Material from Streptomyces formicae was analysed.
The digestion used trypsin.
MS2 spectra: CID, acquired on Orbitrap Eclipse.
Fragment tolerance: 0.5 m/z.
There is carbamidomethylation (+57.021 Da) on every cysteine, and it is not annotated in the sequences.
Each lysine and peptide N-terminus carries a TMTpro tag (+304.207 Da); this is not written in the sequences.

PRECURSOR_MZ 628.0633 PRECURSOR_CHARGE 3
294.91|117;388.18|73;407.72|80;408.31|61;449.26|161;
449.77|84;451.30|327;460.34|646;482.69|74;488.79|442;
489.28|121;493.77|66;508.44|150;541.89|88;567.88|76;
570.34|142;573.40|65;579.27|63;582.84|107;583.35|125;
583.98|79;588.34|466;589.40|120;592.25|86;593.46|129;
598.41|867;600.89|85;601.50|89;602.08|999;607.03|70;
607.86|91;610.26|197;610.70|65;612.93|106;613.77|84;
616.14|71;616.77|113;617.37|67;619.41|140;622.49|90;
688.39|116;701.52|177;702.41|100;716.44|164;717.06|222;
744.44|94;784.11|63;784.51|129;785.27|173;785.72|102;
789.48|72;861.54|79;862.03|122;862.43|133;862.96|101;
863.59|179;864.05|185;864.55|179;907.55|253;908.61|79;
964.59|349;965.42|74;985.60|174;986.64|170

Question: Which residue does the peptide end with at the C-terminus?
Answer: K = lysine.

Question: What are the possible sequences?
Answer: PITVVGNPVLHK (firm, 99%)

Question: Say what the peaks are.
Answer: 598.41 -> b3-H2O+, 588.34 -> y2+, 451.30 -> y1+, 701.52 -> y3+, 985.60 -> b7+, 716.44 -> b11++, 570.34 -> y2-H2O+, 589.40 -> y2+ isotope, 294.91 -> y2++, 702.41 -> y3+ isotope, 541.89 -> b8++

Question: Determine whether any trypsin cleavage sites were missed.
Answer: No missed cleavages.

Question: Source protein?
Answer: Peptide deformylase (def, A0ABY3WF84), residues 44 to 55.

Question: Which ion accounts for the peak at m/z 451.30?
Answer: m/z 451.30: y1+, the last residue (K), charge 1+.